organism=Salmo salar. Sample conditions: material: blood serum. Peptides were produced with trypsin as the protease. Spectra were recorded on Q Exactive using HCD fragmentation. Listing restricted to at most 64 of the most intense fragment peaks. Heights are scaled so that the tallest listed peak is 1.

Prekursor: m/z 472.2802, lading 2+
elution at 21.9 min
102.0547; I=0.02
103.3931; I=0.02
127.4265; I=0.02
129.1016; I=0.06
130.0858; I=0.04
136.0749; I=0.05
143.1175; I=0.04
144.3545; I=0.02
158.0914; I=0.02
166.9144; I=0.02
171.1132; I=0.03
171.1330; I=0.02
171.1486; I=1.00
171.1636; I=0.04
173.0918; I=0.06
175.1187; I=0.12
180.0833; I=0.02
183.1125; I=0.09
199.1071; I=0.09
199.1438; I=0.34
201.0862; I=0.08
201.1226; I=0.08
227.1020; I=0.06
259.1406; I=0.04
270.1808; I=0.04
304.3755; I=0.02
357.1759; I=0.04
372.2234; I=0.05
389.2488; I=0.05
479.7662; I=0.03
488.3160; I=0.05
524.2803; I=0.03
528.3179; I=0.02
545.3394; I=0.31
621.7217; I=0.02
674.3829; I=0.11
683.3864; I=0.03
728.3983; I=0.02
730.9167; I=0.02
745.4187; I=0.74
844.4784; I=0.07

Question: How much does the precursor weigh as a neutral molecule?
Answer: Neutral mass = 2 × (m/z − 1.00728) = 942.546 Da.

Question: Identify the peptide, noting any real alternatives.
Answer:
1. VVAEGVLTR (0.99)

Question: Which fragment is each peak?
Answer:
102.0547: immonium E
143.1175: int(VA-CO)
158.0914: y1-NH3
171.1132: int(VA)
171.1486: a2
173.0918: int(AE-CO)
175.1187: y1
199.1438: b2
201.0862: int(AE)
259.1406: y2-NH3
270.1808: b3
357.1759: int(VAEG)
372.2234: y3-NH3
389.2488: y3
488.3160: y4
528.3179: y5-NH3
545.3394: y5
674.3829: y6
728.3983: y7-NH3
745.4187: y7

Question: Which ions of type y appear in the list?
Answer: y1, y3, y4, y5, y6 and y7.

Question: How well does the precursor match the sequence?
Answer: The error is -4.2 ppm, given a calculated m/z of 472.2822.

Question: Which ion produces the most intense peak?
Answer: m/z 171.1486 is due to a2, that is, the first 2 residues (VV), charge 1+, minus CO.

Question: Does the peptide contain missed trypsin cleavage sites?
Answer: It has none.